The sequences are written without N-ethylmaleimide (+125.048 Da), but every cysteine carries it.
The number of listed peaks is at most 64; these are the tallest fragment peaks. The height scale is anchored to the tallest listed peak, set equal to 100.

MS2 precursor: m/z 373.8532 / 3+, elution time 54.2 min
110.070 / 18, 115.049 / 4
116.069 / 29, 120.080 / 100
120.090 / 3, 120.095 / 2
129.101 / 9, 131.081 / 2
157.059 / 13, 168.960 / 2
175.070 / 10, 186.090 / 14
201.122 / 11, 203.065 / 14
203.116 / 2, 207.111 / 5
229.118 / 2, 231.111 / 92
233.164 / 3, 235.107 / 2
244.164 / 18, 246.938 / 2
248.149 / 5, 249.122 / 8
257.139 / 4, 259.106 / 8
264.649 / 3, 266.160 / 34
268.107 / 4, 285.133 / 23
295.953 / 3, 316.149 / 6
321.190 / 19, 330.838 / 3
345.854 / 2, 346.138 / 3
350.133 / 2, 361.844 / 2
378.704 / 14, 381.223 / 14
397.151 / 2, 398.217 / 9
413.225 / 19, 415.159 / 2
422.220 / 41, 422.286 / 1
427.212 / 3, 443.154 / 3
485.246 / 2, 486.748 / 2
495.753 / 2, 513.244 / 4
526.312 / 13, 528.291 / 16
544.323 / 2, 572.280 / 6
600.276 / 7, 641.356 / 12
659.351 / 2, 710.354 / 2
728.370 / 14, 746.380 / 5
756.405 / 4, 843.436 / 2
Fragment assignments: Imm-F 120.080; y7 2+ 422.220; internal HK 266.160; y1 116.069; internal FH 285.133; internal FHK 413.225; y5 2+ 321.190; y2 244.164; Imm-H 110.070; y4 528.291; y3 381.223; y6 2+ 378.704; internal SD 203.065; internal LFHK 526.312; internal DL-CO 201.122; internal SD-CO 175.070; internal LFH 398.217; a2 249.122; b2-H2O 259.106; internal SDL 316.149; internal FS-CO 207.111; internal DLFH 513.244; y6 756.405; internal FH-CO 257.139; y8 3+ 330.838; y4 2+ 264.649; b3-H2O 346.138; internal FSD 350.133; y8 2+ 495.753; y7 843.436; internal FS 235.107; internal DL 229.118; y8-H2O 2+ 486.748
Call: EFSDLFHKP [99%]
Modifications: none
Matched intensity: 67%
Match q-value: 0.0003
Residues the ladder does not order: none

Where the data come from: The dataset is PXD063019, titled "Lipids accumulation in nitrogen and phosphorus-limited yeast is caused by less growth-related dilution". The study's record names Yarrowia lipolytica and Rhodotorula toruloides. Experimental condition: strain: IFO0880; material: cells; method: label-free data-dependent acquisition, Orbitrap Fusion Lumos. Cleavage enzyme: trypsin. How were the ions fragmented? By HCD.